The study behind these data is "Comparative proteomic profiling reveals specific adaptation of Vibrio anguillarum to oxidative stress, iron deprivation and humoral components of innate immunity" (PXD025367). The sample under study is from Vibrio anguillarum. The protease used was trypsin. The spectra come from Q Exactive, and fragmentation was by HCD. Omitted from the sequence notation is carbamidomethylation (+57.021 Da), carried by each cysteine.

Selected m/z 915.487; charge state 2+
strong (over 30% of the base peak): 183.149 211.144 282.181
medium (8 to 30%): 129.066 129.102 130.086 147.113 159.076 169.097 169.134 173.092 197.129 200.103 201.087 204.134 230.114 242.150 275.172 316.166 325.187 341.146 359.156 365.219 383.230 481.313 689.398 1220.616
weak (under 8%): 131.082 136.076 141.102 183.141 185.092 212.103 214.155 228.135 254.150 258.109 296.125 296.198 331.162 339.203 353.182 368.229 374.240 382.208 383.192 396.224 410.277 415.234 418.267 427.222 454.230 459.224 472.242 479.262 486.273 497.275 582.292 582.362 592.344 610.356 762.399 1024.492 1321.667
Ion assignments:
y1 147.113
y4 418.267
y8 762.399
y10 1024.492
y12 1220.616
y13 1321.667
b3 228.135
b4 325.187
b7 610.356
y1-18 129.102
y1-17 130.086
b7-18 592.344
b8-18 689.398
a7 582.362
Best hit: GGLPIATPVFDGASEASIK, probability 0.90
Mods: none
Matched intensity: 20%
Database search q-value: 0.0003
Protein match: DNA-directed RNA polymerase subunit beta (rpoB, A0A1Q1L9C9)
Residues: 1177-1195
Taxon: Vibrio anguillarum
Measured neutral mass: 1828.959 Da
Stretches of unproven order: G1-L3, I5-A6, P8-V9, F10-D11, G12-E15, A16-I18
Probably mixed in: TGAEIQIAAANVPAFVAGK [z=2] - b2 159.076, y2 204.134, b3 230.114, y3 275.172, b4 359.156, y4 374.240, b5 472.242